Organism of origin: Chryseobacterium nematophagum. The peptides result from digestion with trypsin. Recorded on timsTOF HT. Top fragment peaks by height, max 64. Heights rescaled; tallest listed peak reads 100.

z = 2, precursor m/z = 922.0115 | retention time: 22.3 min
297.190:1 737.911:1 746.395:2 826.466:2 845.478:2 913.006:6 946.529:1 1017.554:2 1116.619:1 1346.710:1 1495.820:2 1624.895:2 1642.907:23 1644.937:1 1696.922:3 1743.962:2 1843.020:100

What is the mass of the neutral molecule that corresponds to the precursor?
M = (m/z − 1.00728) × 2 = 1842.008 Da.

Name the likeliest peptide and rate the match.
VTPAKTEVATVEKENVK
Reliability: probable
Other contenders: VTPAKTEVTAVEKENVK, outside chance
More than one peptide fits the precursor and some of the fragments.

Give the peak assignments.
1843.02 p+ | 1642.91 y15+ | 913.01 p-H2O++ | 1696.92 b16+ | 826.47 b8+ | 1743.96 y16+ | 1624.90 y15-H2O+ | 1017.55 y9+ | 845.48 y7+ | 746.40 y6+ | 1116.62 y10+ | 1346.71 y12+ | 946.53 y8+ | 737.91 y13++

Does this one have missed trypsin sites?
2 skipped, after K5 and K13.

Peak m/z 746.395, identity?
mz=746.395; ion=y6+; description=the last 6 residues (EKENVK), charge 1+

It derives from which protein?
Protein-disulfide reductase (D1632_17675, A0A3M7L9I6), residues 150 to 166.

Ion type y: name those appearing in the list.
y6, y7, y8, y9, y10, y12, y13, y15 and y16.